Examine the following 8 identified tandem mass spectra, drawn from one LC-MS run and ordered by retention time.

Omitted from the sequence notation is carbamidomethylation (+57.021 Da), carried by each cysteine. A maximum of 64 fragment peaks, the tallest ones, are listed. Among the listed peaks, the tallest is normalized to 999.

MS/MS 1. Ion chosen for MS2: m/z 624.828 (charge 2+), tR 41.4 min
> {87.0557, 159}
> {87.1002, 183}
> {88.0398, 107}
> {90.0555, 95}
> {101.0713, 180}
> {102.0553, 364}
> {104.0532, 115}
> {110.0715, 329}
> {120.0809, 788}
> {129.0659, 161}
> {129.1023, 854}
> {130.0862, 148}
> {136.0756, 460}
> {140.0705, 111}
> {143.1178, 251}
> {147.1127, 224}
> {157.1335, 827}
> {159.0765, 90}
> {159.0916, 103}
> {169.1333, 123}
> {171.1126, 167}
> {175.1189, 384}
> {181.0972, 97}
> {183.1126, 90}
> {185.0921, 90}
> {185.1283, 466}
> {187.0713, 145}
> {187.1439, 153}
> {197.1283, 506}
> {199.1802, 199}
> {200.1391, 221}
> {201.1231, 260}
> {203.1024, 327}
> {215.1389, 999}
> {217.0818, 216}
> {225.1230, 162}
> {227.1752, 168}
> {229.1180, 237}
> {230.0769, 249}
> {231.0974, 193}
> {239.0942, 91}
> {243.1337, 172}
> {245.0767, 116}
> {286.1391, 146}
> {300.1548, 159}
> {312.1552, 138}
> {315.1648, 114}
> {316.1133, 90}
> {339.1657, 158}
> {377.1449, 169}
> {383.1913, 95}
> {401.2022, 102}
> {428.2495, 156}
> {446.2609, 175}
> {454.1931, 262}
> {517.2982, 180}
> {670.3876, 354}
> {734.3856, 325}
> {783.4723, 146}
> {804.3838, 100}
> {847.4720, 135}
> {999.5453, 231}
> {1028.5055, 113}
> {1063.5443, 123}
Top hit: EINDFLAKDLA - strong, 90%
Mods: none
Molecular formula: C56H89N13O19
Share of listed intensity explained: 32%
Precursor neutral mass: 1247.641 Da
Fragment annotation:
N immonium: 87.0557
D immonium: 88.0398
y(1): 90.0555
a(1): 102.0553
F immonium: 120.0809
y(2)-H2O: 185.1283
a(2): 215.1389
b(2)-H2O: 225.1230
b(2): 243.1337
y(3)-H2O: 300.1548
int(AKD): 315.1648
b(3)-H2O: 339.1657
int(NDF): 377.1449
y(4)-H2O: 428.2495
y(4): 446.2609
b(4)-H2O: 454.1931
y(5): 517.2982
b(9)-H2O: 1028.5055

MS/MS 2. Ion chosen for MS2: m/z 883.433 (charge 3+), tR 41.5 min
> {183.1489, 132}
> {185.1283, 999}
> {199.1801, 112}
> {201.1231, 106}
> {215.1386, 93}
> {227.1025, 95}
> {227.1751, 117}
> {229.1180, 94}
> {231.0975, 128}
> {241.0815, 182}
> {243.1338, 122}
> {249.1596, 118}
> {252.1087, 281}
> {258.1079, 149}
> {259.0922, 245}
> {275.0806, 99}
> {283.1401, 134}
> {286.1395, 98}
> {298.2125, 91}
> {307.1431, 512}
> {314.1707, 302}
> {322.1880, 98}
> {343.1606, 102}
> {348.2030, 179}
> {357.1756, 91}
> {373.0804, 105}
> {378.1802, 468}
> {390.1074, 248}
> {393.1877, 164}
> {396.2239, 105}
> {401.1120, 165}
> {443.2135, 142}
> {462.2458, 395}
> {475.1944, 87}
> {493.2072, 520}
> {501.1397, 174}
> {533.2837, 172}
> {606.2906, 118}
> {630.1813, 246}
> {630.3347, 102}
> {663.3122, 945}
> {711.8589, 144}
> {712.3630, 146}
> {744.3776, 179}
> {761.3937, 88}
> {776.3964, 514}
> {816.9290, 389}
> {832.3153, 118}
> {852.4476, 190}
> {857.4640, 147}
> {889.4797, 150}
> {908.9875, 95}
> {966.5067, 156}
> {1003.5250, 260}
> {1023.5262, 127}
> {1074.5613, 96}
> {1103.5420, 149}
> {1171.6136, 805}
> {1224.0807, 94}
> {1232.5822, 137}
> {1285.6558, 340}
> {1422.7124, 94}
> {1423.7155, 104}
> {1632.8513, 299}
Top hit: AIEECNDLAPLHNPANLIGIDACK - very strong, 99%
Mods: only the fixed ones
Molecular formula: C112H182N32O38S2
Share of listed intensity explained: 84%
Precursor neutral mass: 2647.277 Da
Fragment annotation:
b(2): 185.1283
int(LI-CO): 199.1801
int(DL-CO): 201.1231
int(IE-CO): 215.1386
int(LI): 227.1751
int(DL): 229.1180
int(EE-CO): 231.0975
int(EE-H2O): 241.0815
int(IE): 243.1338
int(HN): 252.1087
int(EE): 259.0922
int(CN): 275.0806
int(NPA): 283.1401
int(GID): 286.1395
y(2): 307.1431
b(3): 314.1707
int(NDL): 343.1606
int(PLH): 348.2030
int(GIDA): 357.1756
y(3): 378.1802
int(CND): 390.1074
int(PANL): 396.2239
b(4): 443.2135
int(PLHN): 462.2458
y(4)-H2O: 475.1944
y(4): 493.2072
y(5): 606.2906
int(PLHNPA): 630.3347
y(6): 663.3122
y(13)++: 711.8589
y(13)++ iso1: 712.3630
y(7): 776.3964
y(15)++: 816.9290
b(7): 832.3153
y(16)++: 852.4476
y(8): 889.4797
y(17)++: 908.9875
y(18)++: 966.5067
y(9): 1003.5250
y(19)++: 1023.5262
y(10): 1074.5613
y(20)++: 1103.5420
y(11): 1171.6136
y(22)++: 1232.5822
y(12): 1285.6558
y(13): 1422.7124
y(13) iso1: 1423.7155
y(15): 1632.8513

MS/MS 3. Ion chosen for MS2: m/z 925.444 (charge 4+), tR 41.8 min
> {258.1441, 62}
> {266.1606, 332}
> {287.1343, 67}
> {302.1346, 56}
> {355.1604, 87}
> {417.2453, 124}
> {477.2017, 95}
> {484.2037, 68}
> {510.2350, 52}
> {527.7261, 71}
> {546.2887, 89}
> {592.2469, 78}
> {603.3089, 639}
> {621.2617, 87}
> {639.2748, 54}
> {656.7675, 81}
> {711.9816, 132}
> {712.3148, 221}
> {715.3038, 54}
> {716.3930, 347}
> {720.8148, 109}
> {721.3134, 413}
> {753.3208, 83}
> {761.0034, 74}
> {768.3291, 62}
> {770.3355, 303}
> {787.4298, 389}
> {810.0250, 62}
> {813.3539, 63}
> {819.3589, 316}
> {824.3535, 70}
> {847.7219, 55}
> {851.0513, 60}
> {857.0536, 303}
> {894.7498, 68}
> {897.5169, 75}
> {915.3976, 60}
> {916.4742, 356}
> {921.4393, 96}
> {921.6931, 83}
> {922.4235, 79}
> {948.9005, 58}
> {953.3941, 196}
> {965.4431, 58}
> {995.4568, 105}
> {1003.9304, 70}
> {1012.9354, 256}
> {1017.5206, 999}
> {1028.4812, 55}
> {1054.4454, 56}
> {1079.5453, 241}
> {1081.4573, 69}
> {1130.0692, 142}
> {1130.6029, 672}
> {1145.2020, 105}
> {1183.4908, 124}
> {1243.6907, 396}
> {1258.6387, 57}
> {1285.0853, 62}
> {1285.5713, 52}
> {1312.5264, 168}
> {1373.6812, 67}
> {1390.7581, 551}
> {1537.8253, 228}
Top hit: HKDEENAETEEKTPEQEHFFLITEALGEIER - very strong, 99%
Mods: none
Molecular formula: C160H244N42O59
Share of listed intensity explained: 87%
Precursor neutral mass: 3697.747 Da
Fragment annotation:
int(EK): 258.1441
b(2): 266.1606
y(2)-NH3: 287.1343
int(AET): 302.1346
int(PEQ): 355.1604
y(3): 417.2453
b(8)++: 477.2017
int(PEQE): 484.2037
b(4): 510.2350
b(9)++: 527.7261
y(4): 546.2887
b(10)++: 592.2469
y(5): 603.3089
b(5)-H2O: 621.2617
b(5): 639.2748
b(11)++: 656.7675
y(6): 716.3930
b(12)++: 720.8148
b(18)+++: 721.3134
b(6): 753.3208
int(PEQEHF): 768.3291
b(19)+++: 770.3355
y(7): 787.4298
b(20)+++: 819.3589
b(7): 824.3535
b(21)+++: 857.0536
b(22)+++: 894.7498
y(8): 916.4742
b(8): 953.3941
b(17)-H2O++: 1003.9304
b(17)++: 1012.9354
y(9): 1017.5206
b(9): 1054.4454
y(18)++: 1079.5453
b(18)++: 1081.4573
y(19)++: 1130.0692
y(10): 1130.6029
y(29)+++: 1145.2020
b(10): 1183.4908
y(11): 1243.6907
y(21)++: 1258.6387
b(21)++: 1285.0853
b(11): 1312.5264
y(23)++: 1373.6812
y(12): 1390.7581
y(13): 1537.8253

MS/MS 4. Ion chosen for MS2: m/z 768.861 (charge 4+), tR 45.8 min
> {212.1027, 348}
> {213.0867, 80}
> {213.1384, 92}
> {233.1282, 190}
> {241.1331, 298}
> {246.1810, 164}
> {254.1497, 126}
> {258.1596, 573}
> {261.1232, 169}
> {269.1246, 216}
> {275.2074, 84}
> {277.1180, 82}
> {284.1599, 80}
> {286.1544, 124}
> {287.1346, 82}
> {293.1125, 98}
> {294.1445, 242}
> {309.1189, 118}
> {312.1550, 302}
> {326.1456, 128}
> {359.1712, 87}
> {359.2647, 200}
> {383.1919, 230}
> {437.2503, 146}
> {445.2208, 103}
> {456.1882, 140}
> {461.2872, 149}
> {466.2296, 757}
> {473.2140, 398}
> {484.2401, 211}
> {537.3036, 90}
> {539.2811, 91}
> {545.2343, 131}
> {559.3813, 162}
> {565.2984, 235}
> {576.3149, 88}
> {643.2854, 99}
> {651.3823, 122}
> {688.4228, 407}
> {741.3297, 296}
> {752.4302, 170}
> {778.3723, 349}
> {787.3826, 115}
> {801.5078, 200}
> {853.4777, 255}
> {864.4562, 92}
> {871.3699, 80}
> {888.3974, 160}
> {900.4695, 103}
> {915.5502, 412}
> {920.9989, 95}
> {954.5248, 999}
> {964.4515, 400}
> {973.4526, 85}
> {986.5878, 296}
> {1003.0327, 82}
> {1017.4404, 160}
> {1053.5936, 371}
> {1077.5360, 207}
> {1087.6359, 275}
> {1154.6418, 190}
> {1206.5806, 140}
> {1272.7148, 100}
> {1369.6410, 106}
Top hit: WVDDSKELVDAGETGTYELWSDDWKK - strong, 90%
Mods: none
Molecular formula: C138H198N32O48
Share of listed intensity explained: 17%
Precursor neutral mass: 3071.415 Da
Fragment annotation:
a(2): 258.1596
y(2): 275.2074
b(2): 286.1544
y(3): 461.2872
y(4): 576.3149
y(6): 778.3723
y(7): 964.4515
b(8): 973.4526
y(8): 1077.5360
y(9): 1206.5806
y(10): 1369.6410

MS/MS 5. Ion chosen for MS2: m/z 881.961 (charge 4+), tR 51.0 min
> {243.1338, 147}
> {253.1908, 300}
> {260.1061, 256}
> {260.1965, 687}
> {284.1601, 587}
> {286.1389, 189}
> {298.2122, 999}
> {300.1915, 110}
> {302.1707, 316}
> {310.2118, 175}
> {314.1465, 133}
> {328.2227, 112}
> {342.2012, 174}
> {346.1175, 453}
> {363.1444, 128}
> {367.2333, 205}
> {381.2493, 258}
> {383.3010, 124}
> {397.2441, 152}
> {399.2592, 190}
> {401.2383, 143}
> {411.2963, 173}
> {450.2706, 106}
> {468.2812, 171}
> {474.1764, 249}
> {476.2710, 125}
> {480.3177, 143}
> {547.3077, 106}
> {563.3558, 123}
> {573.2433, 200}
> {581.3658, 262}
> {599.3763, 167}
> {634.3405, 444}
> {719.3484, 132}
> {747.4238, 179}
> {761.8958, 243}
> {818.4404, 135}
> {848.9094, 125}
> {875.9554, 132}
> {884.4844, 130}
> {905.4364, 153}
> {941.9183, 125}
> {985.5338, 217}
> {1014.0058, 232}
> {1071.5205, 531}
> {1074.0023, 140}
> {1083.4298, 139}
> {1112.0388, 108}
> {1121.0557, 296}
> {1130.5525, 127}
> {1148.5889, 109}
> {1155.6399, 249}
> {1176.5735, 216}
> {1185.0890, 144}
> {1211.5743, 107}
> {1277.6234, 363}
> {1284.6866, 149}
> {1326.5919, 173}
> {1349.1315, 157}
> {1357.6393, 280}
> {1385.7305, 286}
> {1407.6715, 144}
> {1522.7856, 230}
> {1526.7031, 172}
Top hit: IAILTSLVCGQQVDFEDIHTEGITHISATDIK - very strong, 99%
Mods: only the fixed ones
Molecular formula: C154H250N40O52S
Share of listed intensity explained: 72%
Precursor neutral mass: 3523.815 Da
Fragment annotation:
int(VC): 260.1061
y(2): 260.1965
int(LTS-H2O): 284.1601
b(3): 298.2122
int(SLV): 300.1915
int(LTS): 302.1707
int(ILT-H2O): 310.2118
int(GQQ): 314.1465
int(ILT): 328.2227
int(CGQ): 346.1175
a(4): 383.3010
int(AILT): 399.2592
int(TSLV): 401.2383
b(4): 411.2963
int(CGQQ): 474.1764
y(4): 476.2710
y(5): 547.3077
b(6)-H2O: 581.3658
b(6): 599.3763
y(6): 634.3405
y(7): 747.4238
y(14)++: 761.8958
y(15)++: 818.4404
y(16)++: 875.9554
y(8): 884.4844
y(24)+++: 905.4364
y(9): 985.5338
y(18)++: 1014.0058
y(19)++: 1071.5205
b(20)++: 1121.0557
y(11): 1155.6399
b(21)-H2O++: 1176.5735
y(21)++: 1185.0890
y(23)++: 1277.6234
b(12): 1284.6866
y(24)-NH3++: 1349.1315
y(24)++: 1357.6393
y(13): 1385.7305
y(14): 1522.7856

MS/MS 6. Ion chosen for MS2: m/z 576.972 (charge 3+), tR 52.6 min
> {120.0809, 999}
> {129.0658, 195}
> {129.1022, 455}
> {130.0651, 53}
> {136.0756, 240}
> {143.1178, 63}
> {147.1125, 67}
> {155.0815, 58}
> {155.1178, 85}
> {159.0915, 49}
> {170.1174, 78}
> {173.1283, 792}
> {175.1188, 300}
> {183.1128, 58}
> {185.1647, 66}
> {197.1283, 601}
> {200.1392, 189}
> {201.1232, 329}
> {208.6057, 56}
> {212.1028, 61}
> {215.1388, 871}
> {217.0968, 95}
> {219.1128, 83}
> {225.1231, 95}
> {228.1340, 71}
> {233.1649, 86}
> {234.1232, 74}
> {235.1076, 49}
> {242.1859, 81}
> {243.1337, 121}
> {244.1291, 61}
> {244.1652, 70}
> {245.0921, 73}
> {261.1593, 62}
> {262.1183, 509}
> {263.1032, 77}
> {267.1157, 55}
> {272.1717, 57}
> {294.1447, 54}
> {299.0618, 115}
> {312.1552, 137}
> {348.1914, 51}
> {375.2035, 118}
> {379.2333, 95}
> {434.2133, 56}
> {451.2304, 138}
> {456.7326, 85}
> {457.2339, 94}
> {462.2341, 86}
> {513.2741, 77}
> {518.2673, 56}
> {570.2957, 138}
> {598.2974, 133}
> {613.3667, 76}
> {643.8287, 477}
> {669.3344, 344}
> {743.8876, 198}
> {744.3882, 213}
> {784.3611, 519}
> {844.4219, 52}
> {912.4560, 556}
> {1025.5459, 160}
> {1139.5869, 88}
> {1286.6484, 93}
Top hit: EISIFNIKDAFFER - very strong, 99%
Mods: none
Molecular formula: C81H121N19O23
Share of listed intensity explained: 73%
Precursor neutral mass: 1727.894 Da
Fragment annotation:
F immonium: 120.0809
int(IS-CO): 173.1283
y(1): 175.1188
int(IS-H2O): 183.1128
int(NI-CO): 200.1392
int(IS): 201.1232
a(2): 215.1388
int(AF): 219.1128
b(2)-H2O: 225.1231
int(NI): 228.1340
int(IF-CO): 233.1649
int(FN-CO): 234.1232
int(IK): 242.1859
b(2): 243.1337
int(KD): 244.1291
int(IF): 261.1593
int(FN): 262.1183
b(3)-H2O: 312.1552
int(SIF): 348.1914
int(IFN): 375.2035
y(3): 451.2304
y(7)++: 456.7326
y(7)++ iso1: 457.2339
int(SIFN): 462.2341
y(8)++: 513.2741
y(9)++: 570.2957
y(4): 598.2974
y(10)++: 643.8287
y(5): 669.3344
y(12)++: 743.8876
y(12)++ iso1: 744.3882
y(6): 784.3611
y(7): 912.4560
y(8): 1025.5459
y(9): 1139.5869
y(10): 1286.6484

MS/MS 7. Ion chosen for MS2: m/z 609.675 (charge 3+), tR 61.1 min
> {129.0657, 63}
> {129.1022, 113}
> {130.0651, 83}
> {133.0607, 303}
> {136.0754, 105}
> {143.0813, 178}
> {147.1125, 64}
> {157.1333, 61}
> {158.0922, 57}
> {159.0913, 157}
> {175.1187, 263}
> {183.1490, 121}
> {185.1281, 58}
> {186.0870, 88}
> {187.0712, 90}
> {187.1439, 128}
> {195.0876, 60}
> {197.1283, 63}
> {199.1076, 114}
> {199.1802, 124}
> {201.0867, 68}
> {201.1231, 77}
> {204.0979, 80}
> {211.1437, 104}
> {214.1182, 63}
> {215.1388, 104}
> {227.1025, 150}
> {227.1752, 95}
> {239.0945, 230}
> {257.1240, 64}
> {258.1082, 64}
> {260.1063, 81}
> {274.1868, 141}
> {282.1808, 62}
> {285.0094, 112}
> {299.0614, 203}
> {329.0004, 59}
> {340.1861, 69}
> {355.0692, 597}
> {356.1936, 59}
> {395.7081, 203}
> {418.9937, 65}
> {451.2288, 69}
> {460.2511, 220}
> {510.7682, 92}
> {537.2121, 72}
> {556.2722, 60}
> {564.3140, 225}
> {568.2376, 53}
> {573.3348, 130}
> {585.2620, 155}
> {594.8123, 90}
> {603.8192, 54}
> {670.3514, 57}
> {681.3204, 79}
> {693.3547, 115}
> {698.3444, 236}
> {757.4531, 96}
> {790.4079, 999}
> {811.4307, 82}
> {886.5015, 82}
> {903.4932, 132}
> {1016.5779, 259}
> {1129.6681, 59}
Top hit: AAAEGANIILLPELFER - very strong, 99%
Mods: none
Molecular formula: C83H135N21O25
Share of listed intensity explained: 41%
Precursor neutral mass: 1826.003 Da
Fragment annotation:
b(2): 143.0813
y(1)-NH3: 158.0922
y(1): 175.1187
b(3): 214.1182
int(AEG): 258.1082
int(LPE): 340.1861
int(GANI): 356.1936
y(6)++: 395.7081
y(3): 451.2288
y(4): 564.3140
b(7)-NH3: 568.2376
b(7): 585.2620
a(8): 670.3514
b(8)-NH3: 681.3204
y(5): 693.3547
b(8): 698.3444
y(6): 790.4079
b(9): 811.4307
y(7): 903.4932
y(8): 1016.5779
y(9): 1129.6681

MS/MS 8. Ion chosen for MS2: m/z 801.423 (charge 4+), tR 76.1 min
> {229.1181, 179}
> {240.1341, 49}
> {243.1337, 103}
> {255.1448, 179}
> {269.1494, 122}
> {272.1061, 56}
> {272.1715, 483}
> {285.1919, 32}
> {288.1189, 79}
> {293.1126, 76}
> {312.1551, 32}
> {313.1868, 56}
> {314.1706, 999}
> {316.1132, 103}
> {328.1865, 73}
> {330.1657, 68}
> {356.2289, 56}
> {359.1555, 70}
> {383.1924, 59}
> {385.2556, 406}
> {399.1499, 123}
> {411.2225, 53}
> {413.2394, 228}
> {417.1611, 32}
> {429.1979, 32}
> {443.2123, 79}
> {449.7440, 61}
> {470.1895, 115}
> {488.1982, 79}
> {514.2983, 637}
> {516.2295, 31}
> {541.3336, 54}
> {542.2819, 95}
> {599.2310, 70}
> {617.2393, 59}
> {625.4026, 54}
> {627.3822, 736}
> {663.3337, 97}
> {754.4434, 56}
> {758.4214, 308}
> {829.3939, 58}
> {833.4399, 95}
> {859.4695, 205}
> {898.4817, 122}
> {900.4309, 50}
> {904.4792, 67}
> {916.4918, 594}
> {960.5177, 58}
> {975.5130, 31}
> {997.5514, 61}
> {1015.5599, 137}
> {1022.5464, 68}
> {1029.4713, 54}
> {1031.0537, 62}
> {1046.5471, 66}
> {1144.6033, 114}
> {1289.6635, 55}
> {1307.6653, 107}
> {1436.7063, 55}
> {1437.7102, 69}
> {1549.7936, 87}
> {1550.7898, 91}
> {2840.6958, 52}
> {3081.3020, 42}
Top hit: DVVVETADAEIAAAGIKLEYEVGTMIEIPR - very strong, 99%
Mods: none
Molecular formula: C141H232N34O48S
Share of listed intensity explained: 81%
Precursor neutral mass: 3201.663 Da
Fragment annotation:
int(VE): 229.1181
int(EI): 243.1337
y(2)-NH3: 255.1448
y(2): 272.1715
int(TAD): 288.1189
int(EY): 293.1126
int(VET-H2O): 312.1551
int(AAGI): 313.1868
b(3): 314.1706
int(DAE): 316.1132
int(VVE): 328.1865
int(VET): 330.1657
int(TADA): 359.1555
y(3): 385.2556
b(4): 413.2394
int(ETAD): 417.1611
int(DAEI): 429.1979
y(8)-H2O++: 449.7440
y(4): 514.2983
b(5): 542.2819
y(5): 627.3822
y(6): 758.4214
b(8): 829.3939
y(7): 859.4695
y(8)-H2O: 898.4817
b(9): 900.4309
y(8): 916.4918
y(9)-H2O: 997.5514
y(9): 1015.5599
y(19)-NH3++: 1022.5464
b(10): 1029.4713
y(19)++: 1031.0537
y(10): 1144.6033
y(11)-H2O: 1289.6635
y(11): 1307.6653
y(12): 1436.7063
y(12) iso1: 1437.7102
y(13): 1549.7936
y(13) iso1: 1550.7898

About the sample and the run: Sample organism: Roseburia intestinalis L1-82. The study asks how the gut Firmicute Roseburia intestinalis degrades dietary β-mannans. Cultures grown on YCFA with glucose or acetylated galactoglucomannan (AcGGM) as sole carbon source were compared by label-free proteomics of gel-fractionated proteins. Experimental condition: strain: L1-82; genome: PRJNA30005; medium: YCFA with 0.5% glucose; time: mid-exponential phase. enzyme=trypsin. The mass spectrometer used was Q Exactive, with HCD as the fragmentation method.